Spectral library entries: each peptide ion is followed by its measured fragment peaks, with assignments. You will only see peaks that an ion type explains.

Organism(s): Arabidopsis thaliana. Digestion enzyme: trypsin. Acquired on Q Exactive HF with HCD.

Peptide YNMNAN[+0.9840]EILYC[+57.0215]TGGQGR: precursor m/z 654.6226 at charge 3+
158.093	535 (y1-NH3)
175.119	1081 (y1)
186.087	406 (internal NA)
199.181	353 (internal IL-CO)
217.082	471 (internal N[+0.9840]E-CO)
227.176	435 (internal IL)
232.140	660 (y2)
245.077	522 (internal N[+0.9840]E)
246.091	612 (internal NM)
249.160	855 (internal LY-CO)
261.088	438 (b2-NH3)
277.155	425 (internal LY)
278.113	1837 (b2)
279.143	468 (y6-H2O^2)
324.101	663 (internal YC[+57.0215])
358.160	457 (internal N[+0.9840]EI)
359.158	375 (y7-H2O^2)
360.200	420 (y3)
368.164	702 (y7^2)
417.221	1594 (y4)
457.214	426 (y5-NH3)
474.242	6459 (y5)
523.192	356 (b4)
557.280	367 (y6-H2O)
575.290	8710 (y6)
577.207	680 (b5-NH3)
594.232	1110 (b5)
717.305	447 (y7-H2O)
718.293	645 (y7-NH3)
735.320	9999 (y7)
821.277	1357 (b7-NH3)
838.303	1374 (b7)
880.370	503 (y8-H2O)
898.383	7719 (y8)
934.359	1310 (b8-NH3)
951.390	1299 (b8)
1011.467	2141 (y9)
1047.446	528 (b9-NH3)
1064.472	550 (b9)
1124.548	462 (y10)
Estimated confidence: 0.85
Runners-up: YNMN[+0.9840]ANEILYC[+57.0215]TGGQGR (confidence 0.10)

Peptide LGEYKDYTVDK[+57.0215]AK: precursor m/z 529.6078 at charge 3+
143.118	2740 (a2)
147.113	6754 (y1)
171.113	3671 (b2)
218.150	2442 (y2)
403.267	3053 (y3)
518.295	6183 (y4)
562.801	3882 (y9^2)
617.363	3612 (y5)
644.332	4380 (y10^2)
706.341	2135 (b6)
718.415	3290 (y6)
728.353	2041 (y12-H2O^2)
737.366	9999 (y12^2)
881.473	2185 (y7)
996.500	5352 (y8)
Estimated confidence: 0.90